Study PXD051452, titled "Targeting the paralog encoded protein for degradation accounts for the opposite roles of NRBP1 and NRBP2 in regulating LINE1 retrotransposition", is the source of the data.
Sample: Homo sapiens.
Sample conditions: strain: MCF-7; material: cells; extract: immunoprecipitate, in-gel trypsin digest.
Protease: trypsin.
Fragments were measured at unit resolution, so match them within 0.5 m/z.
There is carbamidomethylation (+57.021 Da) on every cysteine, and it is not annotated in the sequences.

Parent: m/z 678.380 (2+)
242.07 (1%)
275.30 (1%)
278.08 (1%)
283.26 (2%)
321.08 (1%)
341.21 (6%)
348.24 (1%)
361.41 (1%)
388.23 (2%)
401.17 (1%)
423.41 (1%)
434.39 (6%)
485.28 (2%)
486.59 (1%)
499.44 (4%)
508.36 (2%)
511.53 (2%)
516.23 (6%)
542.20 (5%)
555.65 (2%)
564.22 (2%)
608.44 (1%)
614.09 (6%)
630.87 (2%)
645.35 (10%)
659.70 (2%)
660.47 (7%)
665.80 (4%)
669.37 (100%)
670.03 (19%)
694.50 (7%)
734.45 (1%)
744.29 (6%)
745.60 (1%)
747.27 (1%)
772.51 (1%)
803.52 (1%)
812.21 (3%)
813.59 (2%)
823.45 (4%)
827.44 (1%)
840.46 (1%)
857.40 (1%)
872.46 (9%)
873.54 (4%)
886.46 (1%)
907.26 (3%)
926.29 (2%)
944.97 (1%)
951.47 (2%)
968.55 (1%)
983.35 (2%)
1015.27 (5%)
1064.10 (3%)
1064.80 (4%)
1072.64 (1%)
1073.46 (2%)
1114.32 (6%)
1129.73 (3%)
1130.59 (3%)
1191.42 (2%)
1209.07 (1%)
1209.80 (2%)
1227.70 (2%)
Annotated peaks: y5 = 516.23 | y6 +E = 645.35 | y7 +V = 744.29 | b3 +QDP = 341.21 | b8-NH3 = 823.45 | b12-H2O = 1191.42 | precursor-H2O(2+) = 669.37
Peptide call: QDPSAIVEKAGLK - probable; QPDSAIVEKAGLK - outside chance
Formula: C59H102N16O20; Matched intensity: 46%; Species: Homo sapiens; Order taken from the database: Q1-P3, S4-I6, K9-K13